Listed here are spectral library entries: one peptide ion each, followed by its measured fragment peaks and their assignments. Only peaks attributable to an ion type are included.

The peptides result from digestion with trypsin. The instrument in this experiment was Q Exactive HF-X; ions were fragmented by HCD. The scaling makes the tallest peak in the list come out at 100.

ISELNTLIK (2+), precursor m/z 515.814
-----
- 102.057 (9) = imm. E
- 129.104 (12) = y1-H2O
- 130.088 (10) = y1-NH3
- 147.115 (20) = y1
- 173.131 (58) = a2
- 183.115 (17) = b2-H2O
- 201.126 (31) = b2
- 260.200 (16) = y2
- 312.158 (10) = b3-H2O
- 329.187 (8) = LNT internal
- 330.172 (7) = b3
- 373.286 (7) = y3
- 474.335 (9) = y4
- 588.379 (15) = y5
- 640.338 (7) = b6-H2O
- 701.464 (41) = y6
- 830.507 (45) = y7
- 899.536 (8) = y8-H2O
- 917.542 (100) = y8
-----
Match probability: 90%

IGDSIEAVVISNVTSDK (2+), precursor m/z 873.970
-----
- 201.126 (11) = SI internal
- 286.144 (23) = b3
- 349.176 (15) = y3
- 355.165 (38) = b4-H2O
- 373.176 (37) = b4
- 450.225 (28) = y4
- 468.254 (12) = b5-H2O
- 663.337 (17) = y6
- 686.343 (15) = b7
- 750.372 (56) = y7
- 785.414 (15) = b8
- 863.457 (61) = y8
- 962.527 (100) = y9
- 1061.597 (59) = y10
- 1132.634 (62) = y11
- 1261.679 (74) = y12
- 1374.766 (11) = y13
-----
Match probability: 99%

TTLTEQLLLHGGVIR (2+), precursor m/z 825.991
-----
- 175.123 (23) = y1
- 185.094 (19) = b2-H2O
- 203.105 (27) = b2
- 298.180 (35) = b3-H2O
- 417.240 (17) = b4
- 501.321 (67) = y5
- 638.383 (100) = y6
- 668.399 (29) = y12^2+
- 724.943 (31) = y13^2+
- 751.469 (76) = y7
- 787.432 (16) = b7
- 816.987 (19) = prec-H2O^2+
- 864.552 (77) = y8
- 977.639 (46) = y9
- 1105.706 (38) = y10
- 1234.743 (33) = y11
- 1335.790 (32) = y12
-----
Match probability: 99%